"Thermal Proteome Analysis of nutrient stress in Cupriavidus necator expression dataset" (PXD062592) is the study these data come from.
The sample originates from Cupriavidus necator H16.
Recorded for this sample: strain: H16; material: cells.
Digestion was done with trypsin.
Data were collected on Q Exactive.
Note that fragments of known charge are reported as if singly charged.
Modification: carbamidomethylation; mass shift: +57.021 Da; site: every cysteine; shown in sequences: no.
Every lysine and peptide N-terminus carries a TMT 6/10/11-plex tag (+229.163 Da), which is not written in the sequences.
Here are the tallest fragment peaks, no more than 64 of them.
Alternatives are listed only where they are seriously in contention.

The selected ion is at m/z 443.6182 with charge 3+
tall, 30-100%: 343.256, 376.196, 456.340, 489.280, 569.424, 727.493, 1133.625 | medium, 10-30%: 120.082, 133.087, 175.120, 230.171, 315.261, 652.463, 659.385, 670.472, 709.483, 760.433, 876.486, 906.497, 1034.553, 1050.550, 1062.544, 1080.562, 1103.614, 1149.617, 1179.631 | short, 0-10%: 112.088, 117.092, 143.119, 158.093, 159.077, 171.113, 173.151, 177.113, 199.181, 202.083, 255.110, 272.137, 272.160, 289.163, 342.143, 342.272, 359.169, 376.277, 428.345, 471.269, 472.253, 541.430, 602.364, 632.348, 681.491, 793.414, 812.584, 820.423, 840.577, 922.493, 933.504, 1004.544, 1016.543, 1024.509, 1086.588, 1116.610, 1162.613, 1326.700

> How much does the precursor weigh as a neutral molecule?
1327.833 Da, i.e. (m/z − 1.00728) × 3.

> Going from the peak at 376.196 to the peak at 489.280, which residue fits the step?
gap=113.084; residue=leucine or isoleucine (L/I); residue mass=113.084

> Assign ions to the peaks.
175.120 (y1) | 289.163 (y2) | 376.196 (y3) | 489.280 (y4) | 602.364 (y5) | 659.385 (y6) | 760.433 (y7) | 343.256 (b1) | 456.340 (b2) | 569.424 (b3) | 670.472 (b4) | 727.493 (b5) | 840.577 (b6) | 158.093 (y1-NH3) | 272.137 (y2-NH3) | 359.169 (y3-NH3) | 471.269 (y4-H2O) | 472.253 (y4-NH3) | 652.463 (b4-H2O) | 709.483 (b5-H2O) | 315.261 (a1) | 428.345 (a2) | 541.430 (a3) | 812.584 (a6) | 143.119 (int. GL-CO) | 159.077 (int. TG) | 171.113 (int. GL) | 202.083 (int. SN) | 272.160 (int. ITG) | 112.088 (R-NH3 immonium) | 230.171 (intact tag)

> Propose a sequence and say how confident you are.
  ILITGLLSNR, 99%